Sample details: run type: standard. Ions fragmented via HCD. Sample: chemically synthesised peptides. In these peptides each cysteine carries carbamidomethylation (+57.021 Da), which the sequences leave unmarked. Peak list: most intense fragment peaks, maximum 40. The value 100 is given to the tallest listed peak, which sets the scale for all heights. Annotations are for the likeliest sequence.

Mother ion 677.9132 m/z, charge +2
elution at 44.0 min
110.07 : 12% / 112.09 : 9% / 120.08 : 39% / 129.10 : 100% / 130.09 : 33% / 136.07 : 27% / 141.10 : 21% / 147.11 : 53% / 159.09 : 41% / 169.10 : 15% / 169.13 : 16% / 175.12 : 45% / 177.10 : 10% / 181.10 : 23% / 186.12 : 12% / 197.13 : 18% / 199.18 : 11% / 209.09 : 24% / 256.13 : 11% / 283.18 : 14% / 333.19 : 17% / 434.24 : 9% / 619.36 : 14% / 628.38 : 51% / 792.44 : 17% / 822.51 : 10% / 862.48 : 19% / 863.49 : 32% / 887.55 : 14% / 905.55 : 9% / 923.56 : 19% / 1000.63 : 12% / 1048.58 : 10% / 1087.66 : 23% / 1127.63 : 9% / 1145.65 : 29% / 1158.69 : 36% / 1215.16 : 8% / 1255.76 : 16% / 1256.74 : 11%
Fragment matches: 147.11 -> y1, 333.19 -> y2, 434.24 -> y3, 887.55 -> y7, 1000.63 -> y8, 1087.66 -> y9, 1158.69 -> y10, 1255.76 -> y11, 628.38 -> y11 2+, 197.13 -> b2, 129.10 -> y1-H2O, 130.09 -> y1-NH3, 619.36 -> y11-H2O 2+, 169.13 -> a2, 256.13 -> internal-PAS, 112.09 -> imm R-NH3, 159.09 -> imm W
Suggested sequence: VPASLLRLATWK (99%)
Modifications: none
Error: -1.0 ppm
Cleavages seen: 8 of 11
Precursor neutral mass: 1353.812 Da
Order not fixed by the main ion series: L6-A9